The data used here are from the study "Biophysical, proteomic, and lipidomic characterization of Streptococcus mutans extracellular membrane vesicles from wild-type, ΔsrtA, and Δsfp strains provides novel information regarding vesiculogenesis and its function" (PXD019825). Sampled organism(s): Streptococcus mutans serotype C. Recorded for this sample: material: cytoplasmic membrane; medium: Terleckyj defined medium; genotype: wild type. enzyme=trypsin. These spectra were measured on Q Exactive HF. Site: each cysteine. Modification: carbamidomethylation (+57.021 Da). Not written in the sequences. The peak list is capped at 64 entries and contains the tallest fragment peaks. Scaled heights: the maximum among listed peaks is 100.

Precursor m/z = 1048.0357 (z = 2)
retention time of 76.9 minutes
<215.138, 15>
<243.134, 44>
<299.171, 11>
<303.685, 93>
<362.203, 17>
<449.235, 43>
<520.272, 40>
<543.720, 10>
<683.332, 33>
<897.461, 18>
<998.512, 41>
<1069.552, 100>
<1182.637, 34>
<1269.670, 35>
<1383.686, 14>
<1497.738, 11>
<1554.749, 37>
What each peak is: y3 at 362.203; y4 at 449.235; y5 at 520.272; y6 at 683.332; y8 at 897.461; y9 at 998.512; y10 at 1069.552; y11 at 1182.637; y12 at 1269.670; y13 at 1383.686; y14 at 1497.738; y15 at 1554.749; b2 at 243.134; a2 at 215.138; int. LGQ at 299.171
Candidates: {"LELGQGNNSIATTLYASSQK": "99%"}
Modifications: none
Molecular formula: C89H147N25O33
Theoretical neutral mass: 2094.0593 Da
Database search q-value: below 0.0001
Order not shown by the fragments: L1-E2, L3-Q5, T13-L14, S18-K20